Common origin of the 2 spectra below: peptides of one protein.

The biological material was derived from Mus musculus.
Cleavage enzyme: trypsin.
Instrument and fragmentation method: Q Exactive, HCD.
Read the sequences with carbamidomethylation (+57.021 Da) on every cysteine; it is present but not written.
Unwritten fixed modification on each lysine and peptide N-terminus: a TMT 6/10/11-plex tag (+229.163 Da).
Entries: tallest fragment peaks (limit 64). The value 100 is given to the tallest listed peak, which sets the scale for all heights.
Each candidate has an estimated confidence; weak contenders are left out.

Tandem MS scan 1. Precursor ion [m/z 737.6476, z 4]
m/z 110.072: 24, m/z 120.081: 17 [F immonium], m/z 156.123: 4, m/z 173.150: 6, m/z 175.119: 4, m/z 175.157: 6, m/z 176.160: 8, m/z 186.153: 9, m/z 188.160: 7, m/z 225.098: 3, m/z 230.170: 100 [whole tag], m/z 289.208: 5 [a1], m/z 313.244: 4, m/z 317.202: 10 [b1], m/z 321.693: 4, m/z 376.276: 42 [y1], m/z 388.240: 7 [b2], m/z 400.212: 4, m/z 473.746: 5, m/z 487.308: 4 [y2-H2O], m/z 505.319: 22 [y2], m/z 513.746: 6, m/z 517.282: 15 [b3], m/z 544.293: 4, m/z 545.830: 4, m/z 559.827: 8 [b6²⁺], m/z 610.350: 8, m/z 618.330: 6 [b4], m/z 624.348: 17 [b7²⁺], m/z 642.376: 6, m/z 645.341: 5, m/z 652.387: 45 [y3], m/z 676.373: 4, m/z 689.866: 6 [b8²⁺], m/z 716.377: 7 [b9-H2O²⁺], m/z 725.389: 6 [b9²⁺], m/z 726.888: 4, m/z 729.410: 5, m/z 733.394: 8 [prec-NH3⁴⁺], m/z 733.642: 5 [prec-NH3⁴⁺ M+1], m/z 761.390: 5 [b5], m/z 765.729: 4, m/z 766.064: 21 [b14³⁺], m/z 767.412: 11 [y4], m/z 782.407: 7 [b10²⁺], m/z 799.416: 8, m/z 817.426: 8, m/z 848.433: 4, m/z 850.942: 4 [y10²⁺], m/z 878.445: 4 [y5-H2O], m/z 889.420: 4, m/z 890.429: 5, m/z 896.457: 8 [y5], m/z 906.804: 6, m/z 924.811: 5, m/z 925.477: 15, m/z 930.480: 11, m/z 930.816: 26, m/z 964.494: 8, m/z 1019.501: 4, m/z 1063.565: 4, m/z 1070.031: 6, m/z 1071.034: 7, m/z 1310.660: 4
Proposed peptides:
#1 SAETE[Methyl]KEMANMKEDFEK [90%]

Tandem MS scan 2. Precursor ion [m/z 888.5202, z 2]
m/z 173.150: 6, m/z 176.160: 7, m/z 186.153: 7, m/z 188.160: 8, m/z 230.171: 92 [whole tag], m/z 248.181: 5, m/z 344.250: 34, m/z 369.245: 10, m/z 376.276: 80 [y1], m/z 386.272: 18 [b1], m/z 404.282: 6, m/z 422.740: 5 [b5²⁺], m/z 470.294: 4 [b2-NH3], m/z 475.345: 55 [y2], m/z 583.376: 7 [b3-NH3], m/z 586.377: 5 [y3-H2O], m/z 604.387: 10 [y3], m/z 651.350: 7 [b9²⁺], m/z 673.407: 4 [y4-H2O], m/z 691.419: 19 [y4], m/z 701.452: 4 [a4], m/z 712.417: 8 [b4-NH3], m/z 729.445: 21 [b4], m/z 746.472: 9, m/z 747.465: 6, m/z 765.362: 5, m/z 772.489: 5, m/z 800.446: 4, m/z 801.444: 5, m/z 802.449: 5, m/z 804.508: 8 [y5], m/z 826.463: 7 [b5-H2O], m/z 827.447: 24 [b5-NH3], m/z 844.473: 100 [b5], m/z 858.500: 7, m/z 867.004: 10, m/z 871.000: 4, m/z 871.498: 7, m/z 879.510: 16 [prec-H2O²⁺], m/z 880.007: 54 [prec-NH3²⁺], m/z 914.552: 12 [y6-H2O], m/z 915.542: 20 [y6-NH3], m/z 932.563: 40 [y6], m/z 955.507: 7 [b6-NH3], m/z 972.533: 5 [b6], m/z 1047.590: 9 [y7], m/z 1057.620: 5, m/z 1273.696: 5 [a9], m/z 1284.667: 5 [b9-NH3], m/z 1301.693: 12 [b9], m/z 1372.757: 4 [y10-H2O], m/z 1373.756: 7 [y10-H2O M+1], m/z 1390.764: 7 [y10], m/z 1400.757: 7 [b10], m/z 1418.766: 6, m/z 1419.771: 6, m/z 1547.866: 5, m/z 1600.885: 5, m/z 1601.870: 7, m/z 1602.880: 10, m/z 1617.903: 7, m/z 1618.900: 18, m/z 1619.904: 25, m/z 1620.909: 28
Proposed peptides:
#1 RTLEDQLSEVK [99%]

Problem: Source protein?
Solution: Myosin-4 (Myh4, Q5SX39).